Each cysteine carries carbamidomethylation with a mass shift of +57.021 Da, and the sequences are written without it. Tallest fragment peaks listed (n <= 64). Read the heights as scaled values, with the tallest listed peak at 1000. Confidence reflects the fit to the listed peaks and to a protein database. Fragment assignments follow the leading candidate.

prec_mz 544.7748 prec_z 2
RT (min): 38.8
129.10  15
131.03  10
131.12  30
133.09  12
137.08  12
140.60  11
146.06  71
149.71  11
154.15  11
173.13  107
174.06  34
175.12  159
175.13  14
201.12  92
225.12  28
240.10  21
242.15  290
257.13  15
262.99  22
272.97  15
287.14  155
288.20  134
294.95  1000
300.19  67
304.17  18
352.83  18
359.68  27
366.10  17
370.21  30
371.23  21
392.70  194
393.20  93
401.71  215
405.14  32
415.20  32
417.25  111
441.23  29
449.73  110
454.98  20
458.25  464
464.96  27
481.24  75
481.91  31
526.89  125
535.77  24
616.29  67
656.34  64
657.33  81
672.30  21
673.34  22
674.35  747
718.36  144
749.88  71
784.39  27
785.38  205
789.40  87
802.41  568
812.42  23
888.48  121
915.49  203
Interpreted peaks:
y1 175.12
y2 288.20
y3 417.25
y5 674.35
y6 802.41
y6^2+ 401.71
y7 915.49
y7^2+ 458.25
b1 174.06
b2 287.14
b3 415.20
b5 672.30
y5-18 656.34
y6-18 784.39
y6-17 785.38
y6-18^2+ 392.70
y7-17^2+ 449.73
a1 146.06
prec-18^2+ 535.77
int(IQ) 242.15
int(QQ) 257.13
int(IQQ) 370.21
Leading candidate: (+42.01)-MIQQEEIR
Match confidence: 0.99
Mods: acetylation on the N-terminus | Elemental formula: C45H77N13O16S | Calculated mass: 1087.5332 Da | Share of listed intensity explained: 60% | Order not fixed by the main ion series: Q4-E5

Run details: Organism of origin: Homo sapiens. enzyme=trypsin. The technique used to fragment the peptides was HCD.